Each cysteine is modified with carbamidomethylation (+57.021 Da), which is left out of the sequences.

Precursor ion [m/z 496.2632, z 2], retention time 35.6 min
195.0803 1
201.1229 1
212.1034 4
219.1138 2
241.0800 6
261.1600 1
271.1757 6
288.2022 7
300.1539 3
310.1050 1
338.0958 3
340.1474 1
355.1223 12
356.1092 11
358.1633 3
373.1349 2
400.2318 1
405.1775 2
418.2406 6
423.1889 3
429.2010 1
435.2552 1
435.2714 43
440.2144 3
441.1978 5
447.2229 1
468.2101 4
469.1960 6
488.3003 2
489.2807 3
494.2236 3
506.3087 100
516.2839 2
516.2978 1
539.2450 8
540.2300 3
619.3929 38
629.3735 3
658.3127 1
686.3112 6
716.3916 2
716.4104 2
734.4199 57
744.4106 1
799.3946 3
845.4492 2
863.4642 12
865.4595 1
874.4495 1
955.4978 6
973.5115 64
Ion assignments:
506.31 y4
734.42 y6
435.27 y3
619.39 y5
355.12 b3-H2O
863.46 y7
356.11 b3-NH3
539.25 b5-H2O
288.20 y2
418.24 y3-NH3
469.20 b4-NH3
271.18 y2-NH3
686.31 b6-H2O
241.08 b2-NH3
468.21 b4-H2O
300.15 int(DLA)
489.28 y4-NH3
358.16 int(EDL)
799.39 b7-H2O
540.23 b5-NH3
219.11 int(AF)
845.45 y7-H2O
716.41 y6-H2O
488.30 y4-H2O
373.13 b3
261.16 int(FL)
429.20 int(EDLA)
340.15 int(EDL-H2O)
447.22 int(DLAF)
Interpretation: QEDLAFLR, probability 99%
Elemental formula: C44H70N12O14
Intensity explained: 76%
Backbone bonds with an ion: 6 of 7
Taxon: Caulobacter vibrioides
Neutral mass: 990.512 Da
Residues the ladder does not order: L7-R8

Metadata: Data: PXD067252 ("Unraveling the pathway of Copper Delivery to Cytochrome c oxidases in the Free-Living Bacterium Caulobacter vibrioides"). Taxonomy: Caulobacter vibrioides NA1000. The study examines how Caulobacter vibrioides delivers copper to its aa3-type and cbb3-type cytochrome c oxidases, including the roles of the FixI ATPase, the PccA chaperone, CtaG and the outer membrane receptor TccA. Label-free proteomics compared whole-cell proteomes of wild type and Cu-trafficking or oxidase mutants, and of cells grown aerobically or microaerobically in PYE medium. Sample details: strain: NA1000; material: whole cells. Digestion: trypsin. Data were collected on timsTOF Pro.